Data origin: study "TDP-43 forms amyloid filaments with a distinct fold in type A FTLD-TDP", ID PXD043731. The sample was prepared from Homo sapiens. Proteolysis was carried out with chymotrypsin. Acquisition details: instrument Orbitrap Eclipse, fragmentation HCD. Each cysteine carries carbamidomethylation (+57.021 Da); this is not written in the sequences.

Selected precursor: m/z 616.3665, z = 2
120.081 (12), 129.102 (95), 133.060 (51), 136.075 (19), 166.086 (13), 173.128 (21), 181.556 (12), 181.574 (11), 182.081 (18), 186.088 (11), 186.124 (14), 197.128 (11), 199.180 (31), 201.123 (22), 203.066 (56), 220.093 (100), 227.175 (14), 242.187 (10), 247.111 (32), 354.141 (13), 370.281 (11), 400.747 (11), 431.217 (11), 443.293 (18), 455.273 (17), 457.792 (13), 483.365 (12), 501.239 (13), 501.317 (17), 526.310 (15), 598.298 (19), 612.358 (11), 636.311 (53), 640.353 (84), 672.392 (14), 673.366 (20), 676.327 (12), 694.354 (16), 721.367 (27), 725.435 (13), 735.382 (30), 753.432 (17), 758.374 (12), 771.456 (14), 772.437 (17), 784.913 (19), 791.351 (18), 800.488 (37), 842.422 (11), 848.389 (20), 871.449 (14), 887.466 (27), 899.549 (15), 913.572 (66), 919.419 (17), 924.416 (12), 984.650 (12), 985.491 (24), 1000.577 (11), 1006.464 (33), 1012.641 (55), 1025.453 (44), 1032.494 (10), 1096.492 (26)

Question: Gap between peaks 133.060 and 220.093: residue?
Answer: The residue mass of serine (S) is 87.032, which matches the gap of 87.033.

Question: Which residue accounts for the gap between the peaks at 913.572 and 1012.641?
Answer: The residue mass of valine (V) is 99.068, which matches the gap of 99.069.

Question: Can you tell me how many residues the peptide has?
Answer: Length: 11 residues.

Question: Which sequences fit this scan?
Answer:
- KIKITSELVSN | confident

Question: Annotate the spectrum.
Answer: y1 (133.060); y2-NH3 (203.066); y2 (220.093); b2 (242.187); b3 (370.281); b7(2+) (400.747); b4 (483.365); b7 (800.488); b8 (913.572); a9 (984.650); b9 (1012.641)

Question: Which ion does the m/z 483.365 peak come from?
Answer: m/z 483.365 is identified as b4, representing the first 4 residues (KIKI), charge 1+.

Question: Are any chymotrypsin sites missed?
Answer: Missed cleavages: 1; C-terminal to L8.

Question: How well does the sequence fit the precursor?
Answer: From the calculated m/z, 616.3665, an error of +0.1 ppm follows.